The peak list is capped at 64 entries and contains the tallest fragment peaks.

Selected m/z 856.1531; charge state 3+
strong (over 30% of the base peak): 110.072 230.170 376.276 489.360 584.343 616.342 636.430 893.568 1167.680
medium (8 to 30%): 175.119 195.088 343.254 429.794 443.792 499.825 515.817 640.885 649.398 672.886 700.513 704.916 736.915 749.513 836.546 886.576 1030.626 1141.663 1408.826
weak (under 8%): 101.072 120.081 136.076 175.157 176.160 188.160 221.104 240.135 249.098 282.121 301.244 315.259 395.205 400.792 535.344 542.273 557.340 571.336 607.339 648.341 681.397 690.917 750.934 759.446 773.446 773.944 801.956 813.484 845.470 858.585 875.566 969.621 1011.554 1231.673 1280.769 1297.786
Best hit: [+229.1629]-LK[+229.1629]GEM[+15.9949]M[+15.9949]DLQHGSLFLK[+229.1629]
Posterior probability: 99%
Close rivals: none in contention
Elemental formula: C106[13C]12H195N24[15N]3O31S2; Precursor mass error: +4.2 ppm; Intensity explained: 63%; Protein match: L-lactate dehydrogenase A chain (Ldha, P06151); Residues whose order the peaks leave open: G3-E4, M5-D7, L8-Q9
Identified fragments:
tag ion	230.170
y6	893.568
immonium H	110.072
y1	376.276
y3	636.430
y2	489.360
y5	836.546
y7	1030.626
y4	749.513
y8-NH3	1141.663
internal-HG	195.088
y7 2+	515.817
b4 2+	443.792
b4	886.576
b1	343.254
b2	700.513
internal-HGS	282.121
y8-NH3 2+	571.336
a4	858.585
b7-CH4SO	1231.673
a1	315.259
immonium Q	101.072
immonium F	120.081
b7 2+	648.341
b5-CH4SO	969.621
internal-HGSL	395.205

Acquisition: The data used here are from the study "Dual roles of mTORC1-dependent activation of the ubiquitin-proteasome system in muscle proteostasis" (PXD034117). Source organism: Mus musculus. Recorded for this sample: material: skeletal muscle. Proteolysis: trypsin. Mass spectrometer: Q Exactive HF.